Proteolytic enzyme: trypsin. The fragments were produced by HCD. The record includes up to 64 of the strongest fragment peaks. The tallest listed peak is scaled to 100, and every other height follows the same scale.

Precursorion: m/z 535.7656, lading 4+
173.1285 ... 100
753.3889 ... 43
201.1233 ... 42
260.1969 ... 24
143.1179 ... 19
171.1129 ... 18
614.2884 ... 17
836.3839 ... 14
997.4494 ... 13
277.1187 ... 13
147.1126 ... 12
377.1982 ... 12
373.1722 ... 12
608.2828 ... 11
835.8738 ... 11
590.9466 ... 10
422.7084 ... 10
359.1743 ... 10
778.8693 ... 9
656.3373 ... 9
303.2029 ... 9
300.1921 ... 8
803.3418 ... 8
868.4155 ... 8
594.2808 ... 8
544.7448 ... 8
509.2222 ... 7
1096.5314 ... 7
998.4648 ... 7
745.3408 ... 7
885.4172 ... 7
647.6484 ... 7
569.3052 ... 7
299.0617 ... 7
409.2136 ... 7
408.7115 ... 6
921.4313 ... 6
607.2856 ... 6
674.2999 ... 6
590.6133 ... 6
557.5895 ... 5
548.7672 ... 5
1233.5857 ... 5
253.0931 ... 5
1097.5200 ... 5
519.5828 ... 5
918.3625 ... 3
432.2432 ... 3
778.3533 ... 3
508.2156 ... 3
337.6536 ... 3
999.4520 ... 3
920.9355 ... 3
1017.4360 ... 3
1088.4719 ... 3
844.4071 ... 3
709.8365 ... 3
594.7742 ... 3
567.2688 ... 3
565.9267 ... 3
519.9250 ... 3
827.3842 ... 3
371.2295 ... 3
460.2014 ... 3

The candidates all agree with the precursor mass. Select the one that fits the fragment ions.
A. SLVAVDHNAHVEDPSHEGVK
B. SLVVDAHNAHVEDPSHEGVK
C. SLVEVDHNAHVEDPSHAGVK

Candidate A, SLVAVDHNAHVEDPSHEGVK. Counting the matched b and y ions gives 22 for A, 18 for B and 6 for C.

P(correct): 99%
Ion assignments:
ion	m/z
y1+	147.1126
y3+	303.2029
y4+	432.2432
y5+	569.3052
y6+	656.3373
y7+	753.3889
y7++	377.1982
y8+	868.4155
y9+	997.4494
y10+	1096.5314
y10++	548.7672
y11+	1233.5857
y13++	709.8365
y15++	835.8738
y15+++	557.5895
y16++	885.4172
y16+++	590.6133
y17++	920.9355
y17+++	614.2884
b2+	201.1233
b3+	300.1921
b4+	371.2295
a2+	173.1285
VA-CO internal	143.1179
VA internal	171.1129
DH internal	253.0931
HNAH internal	460.2014
PSHEG internal	508.2156
PSHEGV internal	607.2856
y16+++ isotope	590.9466
y17++ isotope	921.4313